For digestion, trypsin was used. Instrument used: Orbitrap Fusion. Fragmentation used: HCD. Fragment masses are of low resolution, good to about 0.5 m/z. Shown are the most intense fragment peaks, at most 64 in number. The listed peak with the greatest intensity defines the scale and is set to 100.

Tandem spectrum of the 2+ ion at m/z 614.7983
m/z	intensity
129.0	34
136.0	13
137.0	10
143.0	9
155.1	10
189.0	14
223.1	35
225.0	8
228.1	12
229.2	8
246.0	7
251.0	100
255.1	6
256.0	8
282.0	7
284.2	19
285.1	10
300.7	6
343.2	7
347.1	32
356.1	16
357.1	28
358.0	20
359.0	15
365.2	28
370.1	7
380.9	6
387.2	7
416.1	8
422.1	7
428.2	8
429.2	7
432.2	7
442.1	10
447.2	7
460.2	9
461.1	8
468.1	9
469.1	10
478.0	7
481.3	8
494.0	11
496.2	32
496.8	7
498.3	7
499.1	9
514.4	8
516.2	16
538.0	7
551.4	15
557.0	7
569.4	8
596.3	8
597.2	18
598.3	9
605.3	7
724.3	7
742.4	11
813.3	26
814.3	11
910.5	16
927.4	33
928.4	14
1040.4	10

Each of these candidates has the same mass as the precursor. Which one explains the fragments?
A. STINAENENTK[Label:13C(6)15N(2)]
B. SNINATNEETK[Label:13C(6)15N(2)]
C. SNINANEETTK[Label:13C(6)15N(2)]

Option A: STINAENENTK[Label:13C(6)15N(2)].

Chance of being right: 0.99
Assignments: 927.4 (y8), 813.3 (y7), 284.2 (b3-H2O), 189.0 (b2), 928.4 (y8 13C), 814.3 (y7 13C), 742.4 (y6), 469.1 (b5-H2O), 1040.4 (y9), 155.1 (y1), 499.1 (y4), 416.1 (b4), 596.3 (y5-NH3), 481.3 (y4-H2O), 256.0 (y2), 370.1 (y3), 724.3 (y6-H2O)